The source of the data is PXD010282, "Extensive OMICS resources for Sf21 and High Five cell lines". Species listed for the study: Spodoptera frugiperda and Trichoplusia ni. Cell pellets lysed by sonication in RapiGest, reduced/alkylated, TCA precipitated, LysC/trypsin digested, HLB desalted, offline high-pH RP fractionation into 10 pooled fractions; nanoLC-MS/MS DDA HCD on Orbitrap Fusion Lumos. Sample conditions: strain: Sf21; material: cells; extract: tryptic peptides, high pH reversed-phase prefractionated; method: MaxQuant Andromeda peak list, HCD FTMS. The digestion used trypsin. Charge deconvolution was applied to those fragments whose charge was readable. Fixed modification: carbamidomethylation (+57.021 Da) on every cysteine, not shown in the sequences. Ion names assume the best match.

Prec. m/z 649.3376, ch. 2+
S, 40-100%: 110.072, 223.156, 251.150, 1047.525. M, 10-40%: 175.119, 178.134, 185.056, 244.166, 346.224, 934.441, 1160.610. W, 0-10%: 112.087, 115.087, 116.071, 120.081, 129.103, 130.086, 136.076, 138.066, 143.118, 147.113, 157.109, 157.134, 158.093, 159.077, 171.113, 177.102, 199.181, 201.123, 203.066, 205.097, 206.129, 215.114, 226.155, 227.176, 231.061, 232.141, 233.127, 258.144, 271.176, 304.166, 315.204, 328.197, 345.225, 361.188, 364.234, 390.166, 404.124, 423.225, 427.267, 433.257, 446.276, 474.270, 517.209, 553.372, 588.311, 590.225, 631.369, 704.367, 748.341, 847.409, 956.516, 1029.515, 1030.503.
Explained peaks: 175.119: y1+; 232.141: y2+; 345.225: y3+; 474.270: y4+; 588.311: y5+; 748.341: y6+; 847.409: y7+; 934.441: y8+; 1047.525: y9+; 1160.610: y10+; 251.150: b2+; 364.234: b3+; 157.109: y1-H2O+; 158.093: y1-NH3+; 215.114: y2-NH3+; 328.197: y3-NH3+; 1029.515: y9-H2O+; 1030.503: y9-NH3+; 346.224: b3-H2O+; 433.257: b4-H2O+; 223.156: a2+; 143.118: internal IG-CO; 171.113: internal IG; 199.181: internal II-CO; 201.123: internal IS; 227.176: internal II; 404.124: internal CNE; 517.209: internal CNEI; 110.072: imm H; 112.087: imm R-NH3
Possible peptides:
1. HIISVCNEIGR | 0.99
Chemical formula: C54H92N18O17S; Monoisotopic mass: 1296.6609 Da; Precursor error: -0.2 ppm; Precursor neutral mass: 1296.661 Da; Residues the ladder does not order: none